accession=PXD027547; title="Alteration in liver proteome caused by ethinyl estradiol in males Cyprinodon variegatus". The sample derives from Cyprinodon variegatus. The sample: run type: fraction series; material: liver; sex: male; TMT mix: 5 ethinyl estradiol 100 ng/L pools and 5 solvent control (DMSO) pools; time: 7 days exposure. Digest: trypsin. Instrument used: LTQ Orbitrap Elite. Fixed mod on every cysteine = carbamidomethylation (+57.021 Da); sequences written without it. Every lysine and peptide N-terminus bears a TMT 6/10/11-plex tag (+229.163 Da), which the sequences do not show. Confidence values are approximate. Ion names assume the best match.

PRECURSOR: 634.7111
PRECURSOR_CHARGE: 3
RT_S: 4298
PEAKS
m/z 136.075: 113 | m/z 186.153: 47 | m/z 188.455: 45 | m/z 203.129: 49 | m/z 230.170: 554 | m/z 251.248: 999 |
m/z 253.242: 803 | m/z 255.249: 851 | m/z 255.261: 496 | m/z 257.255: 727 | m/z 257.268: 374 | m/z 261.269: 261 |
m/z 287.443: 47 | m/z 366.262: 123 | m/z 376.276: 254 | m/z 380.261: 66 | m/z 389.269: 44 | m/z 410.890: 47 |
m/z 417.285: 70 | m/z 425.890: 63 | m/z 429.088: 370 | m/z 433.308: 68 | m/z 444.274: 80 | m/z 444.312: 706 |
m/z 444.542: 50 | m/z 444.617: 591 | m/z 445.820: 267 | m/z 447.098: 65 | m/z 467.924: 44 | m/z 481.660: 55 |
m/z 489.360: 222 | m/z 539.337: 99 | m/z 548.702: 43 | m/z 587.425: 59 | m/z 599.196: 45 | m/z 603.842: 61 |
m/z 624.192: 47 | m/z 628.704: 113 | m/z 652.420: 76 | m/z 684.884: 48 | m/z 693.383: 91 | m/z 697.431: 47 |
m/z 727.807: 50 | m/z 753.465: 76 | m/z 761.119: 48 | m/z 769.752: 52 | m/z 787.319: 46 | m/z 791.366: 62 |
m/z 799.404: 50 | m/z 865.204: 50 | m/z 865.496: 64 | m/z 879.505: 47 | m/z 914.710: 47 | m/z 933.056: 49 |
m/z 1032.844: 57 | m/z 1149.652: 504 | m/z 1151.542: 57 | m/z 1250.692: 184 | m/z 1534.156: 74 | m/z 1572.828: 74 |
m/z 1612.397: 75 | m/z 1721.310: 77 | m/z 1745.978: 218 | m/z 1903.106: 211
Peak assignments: 376.276 is y1, 489.360 is y2, 652.420 is y3, 753.465 is y4, 587.425 is b1, 380.261 is b3 2+, 1149.652 is b7, 1250.692 is b8, 628.704 is parent-H2O 3+, 136.075 is imm(Y), 230.170 is whole tag
Suggested sequence: KTATSSDTYLK
Estimated confidence: 80%
Runners-up: other (20%)